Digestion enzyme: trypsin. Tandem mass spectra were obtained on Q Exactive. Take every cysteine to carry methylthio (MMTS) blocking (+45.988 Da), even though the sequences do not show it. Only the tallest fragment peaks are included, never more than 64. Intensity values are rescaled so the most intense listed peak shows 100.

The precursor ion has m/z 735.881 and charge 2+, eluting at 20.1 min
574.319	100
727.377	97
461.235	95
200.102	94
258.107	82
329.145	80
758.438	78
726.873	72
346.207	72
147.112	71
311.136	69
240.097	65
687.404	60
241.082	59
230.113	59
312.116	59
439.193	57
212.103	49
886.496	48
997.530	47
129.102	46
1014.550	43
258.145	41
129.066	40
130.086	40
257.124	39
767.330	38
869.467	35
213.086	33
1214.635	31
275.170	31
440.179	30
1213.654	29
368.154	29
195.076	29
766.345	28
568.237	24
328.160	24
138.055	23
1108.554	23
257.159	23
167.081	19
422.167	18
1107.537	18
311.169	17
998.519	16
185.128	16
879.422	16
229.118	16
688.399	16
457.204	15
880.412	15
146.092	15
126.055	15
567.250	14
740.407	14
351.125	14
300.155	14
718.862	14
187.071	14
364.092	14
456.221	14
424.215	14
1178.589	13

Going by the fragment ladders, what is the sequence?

The neutral mass calculated from the precursor m/z 735.881 and charge 2+ is 1469.747 Da.

From the C-terminus, the y series, with water plus one proton (19.018) as its origin:
y1 147.112: +128.094 = K
y2 275.170: +128.058 = Q
y3 346.207: +71.037 = A
y4 461.235: +115.028 = D
y5 574.319: +113.084 = L/I
y6 687.404: +113.085 = L/I
y7 758.438: +71.034 = A
y8 886.496: +128.058 = Q
y9 1014.550: +128.054 = Q
y11 1213.654: +199.104 = a gap consistent with A + Q
Taking the last y ion from MH+ leaves 257.10 = a gap consistent with A + W, or E + Q

b ladder from the N-terminus, baseline proton = 1.007:
b2 258.107: +257.100 = a gap consistent with A + W, or E + Q
b3 329.145: +71.038 = A
b4 457.204: +128.059 = Q

So far the sequence reads [257.100 Da]AQQQALLDAQK, with masses in place of the unread parts. Leu and Ile weigh the same, so both are written L.

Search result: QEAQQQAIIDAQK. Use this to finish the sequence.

QE accounts for the 257.100 gap (calc. 257.101).
Total: 1469.747 Da calculated, 1469.747 Da from the precursor.

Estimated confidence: 0.99
Annotation:
147.11	y1 +K
275.17	y2 +Q
346.21	y3 +A
461.24	y4 +D
574.32	y5 +I
687.40	y6 +I
758.44	y7 +A
886.50	y8 +Q
1014.55	y9 +Q
1213.65	y11 +AQ
258.11	b2 +QE
329.15	b3 +A
457.20	b4 +Q
129.10	y1-H2O
130.09	y1-NH3
257.16	y2-H2O
258.15	y2-NH3
869.47	y8-NH3
997.53	y9-NH3
240.10	b2-H2O
241.08	b2-NH3
311.14	b3-H2O
312.12	b3-NH3
439.19	b4-H2O
440.18	b4-NH3
567.25	b5-H2O
568.24	b5-NH3
766.35	b7-H2O
767.33	b7-NH3
879.42	b8-H2O
880.41	b8-NH3
1107.54	b10-H2O
1178.59	b11-H2O
230.11	a2
726.87	precursor-H2O++
185.13	AI internal
187.07	DA internal
200.10	AQ internal
229.12	ID internal
257.12	QQ internal
300.16	IDA internal
328.16	AQQ internal
456.22	AQQQ internal
727.38	precursor-H2O++ iso1